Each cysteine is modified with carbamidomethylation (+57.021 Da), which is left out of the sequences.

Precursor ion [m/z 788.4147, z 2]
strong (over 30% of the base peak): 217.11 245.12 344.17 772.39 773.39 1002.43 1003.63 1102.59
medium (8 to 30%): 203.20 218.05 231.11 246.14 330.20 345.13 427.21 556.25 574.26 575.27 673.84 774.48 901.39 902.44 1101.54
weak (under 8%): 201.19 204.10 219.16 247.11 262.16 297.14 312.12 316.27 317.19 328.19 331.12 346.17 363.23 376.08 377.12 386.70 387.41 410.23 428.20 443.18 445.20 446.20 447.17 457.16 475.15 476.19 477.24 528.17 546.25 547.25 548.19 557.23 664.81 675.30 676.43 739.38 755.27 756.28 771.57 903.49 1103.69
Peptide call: VMPFVTEPGAAISTR
Posterior probability: 0.99
Modifications: none
Precursor mass error: +1.4 ppm
Share of listed intensity explained: 34%
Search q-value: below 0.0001
Order not fixed by the main ion series: V1-M2, T6-E7, P8-A10, S13-R15
Identified fragments:
* 203.20 = a2
* 231.11 = b2
* 328.19 = b3
* 363.23 = y3
* 386.70 = y8 2+
* 457.16 = b4-H2O
* 475.15 = b4
* 476.19 = y4
* 546.25 = a5
* 547.25 = y5
* 548.19 = y5 iso1
* 556.25 = b5-H2O
* 574.26 = b5
* 673.84 = y13 2+
* 755.27 = y8-NH3
* 756.28 = y8-NH3 iso1
* 772.39 = y8
* 901.39 = y9 or b8
* 1002.43 = y10
* 1101.54 = y11

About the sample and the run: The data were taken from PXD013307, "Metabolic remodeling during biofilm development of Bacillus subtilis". Species sampled: Bacillus subtilis subsp. subtilis NCIB 3610 = ATCC 6051 = DSM 10. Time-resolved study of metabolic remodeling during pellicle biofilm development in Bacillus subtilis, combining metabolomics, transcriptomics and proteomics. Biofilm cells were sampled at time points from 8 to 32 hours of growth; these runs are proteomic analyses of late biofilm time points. The sample: strain: NCIB 3610; material: pellicle biofilm cells; time: 28 h. Proteins were digested with trypsin. The peptide ions were fragmented by HCD. The fragment scans are low resolution (about ±0.5 m/z).